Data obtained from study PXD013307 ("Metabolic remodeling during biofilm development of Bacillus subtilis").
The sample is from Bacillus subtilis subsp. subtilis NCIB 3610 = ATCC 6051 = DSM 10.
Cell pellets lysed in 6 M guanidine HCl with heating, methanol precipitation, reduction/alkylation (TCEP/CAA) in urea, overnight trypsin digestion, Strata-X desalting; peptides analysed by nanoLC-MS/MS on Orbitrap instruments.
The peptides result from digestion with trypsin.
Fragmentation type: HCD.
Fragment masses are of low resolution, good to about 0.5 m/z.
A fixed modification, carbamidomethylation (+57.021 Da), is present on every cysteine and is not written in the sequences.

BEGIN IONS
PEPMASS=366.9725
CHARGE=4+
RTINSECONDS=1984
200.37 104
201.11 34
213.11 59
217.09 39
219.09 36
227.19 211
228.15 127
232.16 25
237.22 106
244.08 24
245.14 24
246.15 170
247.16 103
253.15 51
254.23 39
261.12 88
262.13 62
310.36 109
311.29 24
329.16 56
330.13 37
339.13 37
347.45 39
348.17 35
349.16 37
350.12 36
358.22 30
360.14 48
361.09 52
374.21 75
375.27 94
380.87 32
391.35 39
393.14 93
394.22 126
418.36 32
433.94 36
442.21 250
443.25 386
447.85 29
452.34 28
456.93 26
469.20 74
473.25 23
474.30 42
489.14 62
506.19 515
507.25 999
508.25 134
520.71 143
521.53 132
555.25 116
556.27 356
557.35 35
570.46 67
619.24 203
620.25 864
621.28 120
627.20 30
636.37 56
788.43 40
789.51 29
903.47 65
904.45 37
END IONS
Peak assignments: 788.43 y(7) | 903.47 y(8) | 452.34 y(8)^2 | 570.46 y(10)^2 | 213.11 b(2) | 443.25 y(8)-H2O^2 | 394.22 b(8)-H2O^2 | 520.71 y(9)^2 or b(10)-H2O^2 | 904.45 y(8) 13C
Rank 1: IVLVHDGARPFIK (prob. 0.90)
PTMs: none | Monoisotopic mass: 1463.8613 Da | Mass error: -0.3 ppm | Intensity explained: 13% | Bond coverage: 4 of 12 | Protein match: 2-C-methyl-D-erythritol 4-phosphate cytidylyltransferase (ispD, Q06755) | Position in protein: 99-111 | Order not shown by the fragments: I1-V2, V4-H5, G7-K13